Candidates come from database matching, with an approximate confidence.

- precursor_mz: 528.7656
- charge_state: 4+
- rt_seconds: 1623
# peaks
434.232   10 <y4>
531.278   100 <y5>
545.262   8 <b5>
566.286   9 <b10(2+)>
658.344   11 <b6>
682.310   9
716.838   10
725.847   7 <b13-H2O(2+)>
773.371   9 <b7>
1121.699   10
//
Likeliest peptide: TKGEEIDKETYSSIPETGK
ID confidence: 90%
Modified residues: none | Theoretical neutral mass: 2111.0270 Da | Error: +3.0 ppm | Backbone bonds with an ion: 6 of 18 | Precursor neutral mass: 2111.033 Da

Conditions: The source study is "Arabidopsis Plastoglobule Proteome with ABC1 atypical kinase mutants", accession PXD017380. Sample organism: Arabidopsis thaliana. Sample conditions: strain: Col-0; time: 2.5 weeks growth; medium: soil, 16 hour photoperiod. Peptides were generated by digestion with trypsin. For these measurements the instrument was Q Exactive.